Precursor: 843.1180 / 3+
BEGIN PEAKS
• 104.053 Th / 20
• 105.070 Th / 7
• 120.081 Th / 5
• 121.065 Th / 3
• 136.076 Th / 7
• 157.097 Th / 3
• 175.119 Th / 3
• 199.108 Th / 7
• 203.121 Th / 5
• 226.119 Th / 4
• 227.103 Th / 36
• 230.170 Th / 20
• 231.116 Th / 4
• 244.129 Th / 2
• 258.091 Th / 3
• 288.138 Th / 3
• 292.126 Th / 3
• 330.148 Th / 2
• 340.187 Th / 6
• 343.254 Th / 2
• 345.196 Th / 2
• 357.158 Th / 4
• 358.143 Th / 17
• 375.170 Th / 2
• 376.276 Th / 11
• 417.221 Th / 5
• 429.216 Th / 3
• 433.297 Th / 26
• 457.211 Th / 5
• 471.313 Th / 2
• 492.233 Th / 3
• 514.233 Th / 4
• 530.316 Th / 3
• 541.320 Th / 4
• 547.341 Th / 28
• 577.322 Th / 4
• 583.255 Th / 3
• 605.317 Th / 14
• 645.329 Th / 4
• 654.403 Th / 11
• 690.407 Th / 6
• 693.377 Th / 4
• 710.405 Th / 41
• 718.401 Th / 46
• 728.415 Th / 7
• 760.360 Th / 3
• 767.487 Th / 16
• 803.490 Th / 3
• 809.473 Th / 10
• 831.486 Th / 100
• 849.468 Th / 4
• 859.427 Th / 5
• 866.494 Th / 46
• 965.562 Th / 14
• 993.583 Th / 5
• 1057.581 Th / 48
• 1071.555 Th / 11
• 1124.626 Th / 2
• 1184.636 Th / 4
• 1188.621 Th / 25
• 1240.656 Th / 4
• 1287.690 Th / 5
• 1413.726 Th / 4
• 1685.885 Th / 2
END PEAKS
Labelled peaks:
104.053 → immonium M
136.076 → immonium Y
157.097 → internal-VG
199.108 → internal-PE-CO
203.121 → internal-MV-CO
226.119 → internal-VGS-H2O
227.103 → internal-PE
230.170 → tag ion
231.116 → internal-MV
244.129 → internal-VGS
288.138 → internal-MVG
340.187 → internal-LPE
345.196 → b1
358.143 → internal-PEM
375.170 → internal-MVGS
376.276 → y1
433.297 → y2
457.211 → internal-PEMV
492.233 → b2
514.233 → internal-PEMVG
530.316 → y3-NH3
541.320 → b3-CH4SO
547.341 → y3
577.322 → a3
605.317 → b3
654.403 → b4-CH4SO
690.407 → a4
693.377 → y4-NH3
710.405 → y4
718.401 → b4
767.487 → b5-CH4SO
803.490 → a5
809.473 → y5
831.486 → b5
849.468 → y6-NH3
866.494 → y6
965.562 → y7
993.583 → b7-CH4SO
1057.581 → b7
1124.626 → b8-CH4SO
1188.621 → b8
1240.656 → y10
1287.690 → b9
1413.726 → b11-H2O
Suggested sequence: (tmt)-DM(ox)IILPEMVGSMVGVYNGK(tmt) [99%]
PTMs: a TMT 6/10/11-plex tag on the N-terminus, oxidation on M2 and a TMT 6/10/11-plex tag on K19 | Formula: C106[13C]8H189N23[15N]2O32S3 | Calculated monoisotopic mass: 2526.3302 Da | Intensity explained: 89% | Backbone bonds with an ion: 15 of 18 | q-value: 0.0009 | From protein: Small ribosomal subunit protein uS19 (RPS15, P62841) | Position in protein: 82-100 | Taxon: Homo sapiens | Residues whose order the peaks leave open: P6-E7, G10-M12

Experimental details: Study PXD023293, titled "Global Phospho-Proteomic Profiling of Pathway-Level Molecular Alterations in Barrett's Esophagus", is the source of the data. The sample comes from Homo sapiens. Conditions of this sample: material: esophageal biopsy; multiplexed: Barrett's esophagus, paired adjacent normal and non-Barrett's control biopsies. The protease here was trypsin. Spectrometer: Q Exactive HF-X. Note that fragments of known charge are reported as if singly charged.